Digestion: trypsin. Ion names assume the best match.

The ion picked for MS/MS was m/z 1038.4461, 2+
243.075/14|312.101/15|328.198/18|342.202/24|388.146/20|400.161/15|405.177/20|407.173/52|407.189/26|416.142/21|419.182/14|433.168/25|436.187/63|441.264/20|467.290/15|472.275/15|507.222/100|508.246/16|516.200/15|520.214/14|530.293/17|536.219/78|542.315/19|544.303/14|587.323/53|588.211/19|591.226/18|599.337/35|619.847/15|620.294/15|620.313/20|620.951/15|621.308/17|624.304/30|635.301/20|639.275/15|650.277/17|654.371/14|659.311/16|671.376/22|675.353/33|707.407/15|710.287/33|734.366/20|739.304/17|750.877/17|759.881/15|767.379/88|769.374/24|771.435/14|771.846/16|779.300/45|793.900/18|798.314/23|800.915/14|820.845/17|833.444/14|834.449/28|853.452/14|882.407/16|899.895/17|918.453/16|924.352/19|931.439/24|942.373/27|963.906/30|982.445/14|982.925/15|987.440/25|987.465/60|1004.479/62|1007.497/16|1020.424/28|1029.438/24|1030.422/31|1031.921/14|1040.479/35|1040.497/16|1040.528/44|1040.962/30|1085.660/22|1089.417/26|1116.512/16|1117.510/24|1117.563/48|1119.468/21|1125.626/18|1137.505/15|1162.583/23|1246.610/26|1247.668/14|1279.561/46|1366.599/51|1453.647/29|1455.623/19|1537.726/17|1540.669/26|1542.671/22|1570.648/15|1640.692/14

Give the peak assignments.
436.187 y3, 507.222 y4, 620.313 y5, 767.379 y6, 987.465 y8, 1116.512 y9, 1279.561 y10, 1366.599 y11, 1453.647 y12, 1540.669 y13, 407.173 b3, 536.219 b4, 710.287 b6, 1089.417 b9, 1640.692 b14, 899.895 y15-H2O++, 963.906 y16-H2O++, 243.075 b2-NH3, 779.300 b7-H2O, 942.373 b8-H2O, 1029.438 p-H2O++, 405.177 internal QFE

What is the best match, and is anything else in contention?
MQFESSSYEGYFLAC[Carbamidomethyl]EK
How sure: 0.99

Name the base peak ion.
m/z 507.222, ion y4, the last 4 residues (ACEK), charge 1+.

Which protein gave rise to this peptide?
Interleukin-18 (IL18, Q14116), residues 149 to 165.

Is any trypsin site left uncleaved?
No missed cleavages.